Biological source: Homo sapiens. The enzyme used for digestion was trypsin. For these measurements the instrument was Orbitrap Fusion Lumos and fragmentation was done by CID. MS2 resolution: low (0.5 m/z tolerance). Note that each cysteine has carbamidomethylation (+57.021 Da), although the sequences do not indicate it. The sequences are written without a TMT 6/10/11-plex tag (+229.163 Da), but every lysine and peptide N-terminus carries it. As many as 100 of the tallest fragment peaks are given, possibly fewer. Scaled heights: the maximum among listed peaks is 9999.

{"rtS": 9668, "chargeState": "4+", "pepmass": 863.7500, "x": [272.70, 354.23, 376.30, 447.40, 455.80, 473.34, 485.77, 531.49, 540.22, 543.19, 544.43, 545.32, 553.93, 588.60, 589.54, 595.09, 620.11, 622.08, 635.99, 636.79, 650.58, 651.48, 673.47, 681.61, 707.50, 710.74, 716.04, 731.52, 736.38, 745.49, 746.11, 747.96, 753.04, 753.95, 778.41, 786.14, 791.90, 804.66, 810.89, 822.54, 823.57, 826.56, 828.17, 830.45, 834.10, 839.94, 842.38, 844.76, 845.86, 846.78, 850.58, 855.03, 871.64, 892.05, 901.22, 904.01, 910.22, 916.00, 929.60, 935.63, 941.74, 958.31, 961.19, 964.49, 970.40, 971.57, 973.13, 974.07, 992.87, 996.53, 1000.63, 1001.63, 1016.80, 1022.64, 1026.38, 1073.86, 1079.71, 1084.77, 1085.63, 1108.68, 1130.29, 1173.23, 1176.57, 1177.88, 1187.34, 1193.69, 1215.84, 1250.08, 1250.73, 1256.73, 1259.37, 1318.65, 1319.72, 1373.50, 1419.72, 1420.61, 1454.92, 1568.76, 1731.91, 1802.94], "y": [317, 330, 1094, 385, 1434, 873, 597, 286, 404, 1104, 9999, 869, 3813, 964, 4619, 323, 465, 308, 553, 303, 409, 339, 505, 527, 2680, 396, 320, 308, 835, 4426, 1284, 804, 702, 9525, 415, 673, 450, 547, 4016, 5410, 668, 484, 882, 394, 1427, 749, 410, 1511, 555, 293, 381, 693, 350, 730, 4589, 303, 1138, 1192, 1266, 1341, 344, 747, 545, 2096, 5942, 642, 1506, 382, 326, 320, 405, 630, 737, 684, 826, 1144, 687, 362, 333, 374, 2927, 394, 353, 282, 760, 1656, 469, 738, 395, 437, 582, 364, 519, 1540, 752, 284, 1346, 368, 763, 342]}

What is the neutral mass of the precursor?
M = (m/z − 1.00728) × 4 = 3450.971 Da.

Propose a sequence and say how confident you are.
LKPLPVAPSQPTLGSSNINGSIDYPAK (almost certain)

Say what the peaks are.
* 272.70 = y3^2
* 354.23 = y4^2
* 376.30 = y1
* 447.40 = y2
* 455.80 = b4^2
* 544.43 = y3
* 545.32 = y3 M+1
* 553.93 = b6^2
* 589.54 = b7^2
* 681.61 = b9^2
* 707.50 = y4
* 745.49 = b10^2
* 822.54 = y5
* 823.57 = y5 M+1
* 826.56 = y14^2
* 844.76 = b12^2
* 901.22 = b13^2
* 929.60 = b14^2
* 935.63 = y6
* 964.49 = b15-H2O^2 or b15-NH3^2
* 973.13 = b15^2 or y17-H2O^2
* 1016.80 = b16^2
* 1022.64 = y7
* 1073.86 = b17^2
* 1079.71 = y8
* 1130.29 = b18^2
* 1177.88 = b7
* 1187.34 = b19^2
* 1193.69 = y9
* 1215.84 = b20^2
* 1259.37 = b21^2
* 1373.50 = b23^2
* 1454.92 = b24^2

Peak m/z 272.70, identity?
Identity of m/z 272.70: y3^2 - the last 3 residues (PAK), charge 2+.

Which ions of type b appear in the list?
b4, b6, b7, b9, b10, b12, b13, b14, b16, b17, b18, b19, b20, b21, b23 and b24.

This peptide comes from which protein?
Zinc finger protein 217 (ZNF217, O75362), residues 861 to 887.